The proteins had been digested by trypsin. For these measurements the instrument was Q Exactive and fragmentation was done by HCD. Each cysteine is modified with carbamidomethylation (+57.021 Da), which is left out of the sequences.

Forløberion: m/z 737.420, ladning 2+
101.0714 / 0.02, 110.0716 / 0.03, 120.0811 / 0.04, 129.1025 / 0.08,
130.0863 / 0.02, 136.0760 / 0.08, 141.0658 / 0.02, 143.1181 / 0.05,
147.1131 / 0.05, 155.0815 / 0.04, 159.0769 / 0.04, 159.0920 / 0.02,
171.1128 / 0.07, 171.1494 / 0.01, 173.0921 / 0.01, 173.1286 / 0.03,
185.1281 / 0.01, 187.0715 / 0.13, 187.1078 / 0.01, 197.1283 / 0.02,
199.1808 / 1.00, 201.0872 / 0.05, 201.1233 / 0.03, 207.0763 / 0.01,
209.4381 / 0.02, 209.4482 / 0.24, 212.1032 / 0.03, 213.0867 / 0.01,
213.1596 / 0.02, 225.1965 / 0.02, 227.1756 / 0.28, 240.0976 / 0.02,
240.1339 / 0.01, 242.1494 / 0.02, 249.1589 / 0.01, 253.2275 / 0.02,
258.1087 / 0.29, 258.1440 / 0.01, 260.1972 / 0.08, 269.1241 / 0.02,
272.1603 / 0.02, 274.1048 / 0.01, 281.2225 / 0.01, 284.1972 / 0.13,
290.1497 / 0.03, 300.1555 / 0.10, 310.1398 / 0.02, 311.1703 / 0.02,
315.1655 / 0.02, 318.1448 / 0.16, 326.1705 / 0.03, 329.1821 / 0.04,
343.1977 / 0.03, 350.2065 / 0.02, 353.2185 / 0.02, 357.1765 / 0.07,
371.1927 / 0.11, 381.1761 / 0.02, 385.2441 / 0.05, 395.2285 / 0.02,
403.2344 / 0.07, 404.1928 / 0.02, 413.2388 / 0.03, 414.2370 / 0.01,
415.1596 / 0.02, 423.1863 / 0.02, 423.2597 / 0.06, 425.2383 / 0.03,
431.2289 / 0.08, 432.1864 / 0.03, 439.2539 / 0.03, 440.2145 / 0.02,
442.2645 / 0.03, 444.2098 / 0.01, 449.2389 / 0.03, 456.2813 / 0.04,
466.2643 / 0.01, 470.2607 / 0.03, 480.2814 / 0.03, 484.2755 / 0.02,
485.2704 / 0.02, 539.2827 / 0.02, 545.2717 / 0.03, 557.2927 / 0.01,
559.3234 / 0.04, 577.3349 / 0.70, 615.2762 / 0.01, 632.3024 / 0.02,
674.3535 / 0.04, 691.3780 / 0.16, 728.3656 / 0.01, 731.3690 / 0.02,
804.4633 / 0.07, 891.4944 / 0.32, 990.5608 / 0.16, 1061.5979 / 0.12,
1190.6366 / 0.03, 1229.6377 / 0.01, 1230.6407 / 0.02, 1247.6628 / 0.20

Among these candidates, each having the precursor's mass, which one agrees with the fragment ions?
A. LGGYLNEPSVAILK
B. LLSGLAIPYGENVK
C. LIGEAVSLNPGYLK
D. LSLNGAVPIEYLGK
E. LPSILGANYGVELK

Option: C; peptide: LIGEAVSLNPGYLK.

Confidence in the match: near certain
Explained peaks:
a2: 199.18
y5: 577.33
y8: 891.49
int. GEA: 258.11
b2: 227.18
y12: 1247.66
y6: 691.38
y9: 990.56
int. PGY: 318.14
int. GE: 187.07
b3: 284.20
y10: 1061.60
int. IGEA: 371.19
int. IGE: 300.16
int. PGYL: 431.23
y2: 260.20
y1-H2O: 129.10
imm Y: 136.08
y7: 804.46
int. GEAV: 357.18
int. IG: 171.11
y3: 423.26
int. EA: 201.09
y1: 147.11
a4: 385.24
int. IG-CO: 143.12
int. PG: 155.08
y6-NH3: 674.35
int. GE-CO: 159.08
a5: 456.28
b4: 413.24
y4: 480.28
int. NPGY: 432.19
y11: 1190.64
int. SL: 201.12
int. NP: 212.10
int. SL-CO: 173.13
y1-NH3: 130.09
b5: 484.28
int. SLN: 315.17
int. NPG: 269.12
b4-H2O: 395.23
int. GEA-H2O: 240.10
y12-NH3: 1230.64
b5-H2O: 466.26
int. VS: 187.11
int. AVS-H2O: 240.13
int. EA-CO: 173.09
int. AVS: 258.14
int. VSLN: 414.24